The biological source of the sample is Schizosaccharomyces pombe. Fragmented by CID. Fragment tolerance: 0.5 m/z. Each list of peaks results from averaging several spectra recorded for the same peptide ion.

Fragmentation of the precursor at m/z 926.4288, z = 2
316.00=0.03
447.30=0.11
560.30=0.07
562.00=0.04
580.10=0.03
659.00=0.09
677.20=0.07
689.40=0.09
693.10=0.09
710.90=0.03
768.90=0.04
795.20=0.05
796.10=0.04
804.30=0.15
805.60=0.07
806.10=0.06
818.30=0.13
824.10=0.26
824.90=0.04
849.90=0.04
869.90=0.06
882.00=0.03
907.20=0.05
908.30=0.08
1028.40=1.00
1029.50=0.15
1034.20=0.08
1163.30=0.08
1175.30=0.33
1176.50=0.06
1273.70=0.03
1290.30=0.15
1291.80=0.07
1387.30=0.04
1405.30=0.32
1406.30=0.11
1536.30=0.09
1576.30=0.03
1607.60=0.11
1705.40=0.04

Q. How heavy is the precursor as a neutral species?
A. A neutral mass of 1850.843 Da follows from (m/z − 1.00728) × 2.

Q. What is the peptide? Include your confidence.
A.
  IMAMDDFPIEELGNEK 99%

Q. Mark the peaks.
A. 316.00 is b3; 447.30 is y4 or b4; 560.30 is y5; 562.00 is b5; 659.00 is b6-H2O; 677.20 is b6; 689.40 is y6; 768.90 is y13++; 795.20 is y14-H2O++; 804.30 is y14++; 806.10 is b7-H2O; 818.30 is y7; 824.10 is b7; 824.90 is b7 isotope; 869.90 is y15++; 1028.40 is y9; 1029.50 is y9 isotope; 1034.20 is b9; 1163.30 is b10; 1175.30 is y10; 1176.50 is y10 isotope; 1290.30 is y11; 1405.30 is y12; 1406.30 is y12 isotope; 1536.30 is y13; 1576.30 is b14; 1607.60 is y14; 1705.40 is b15

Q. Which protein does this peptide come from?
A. Sulfite reductase [NADPH] subunit beta (sir1, Q1K9C2), residues 759 to 774.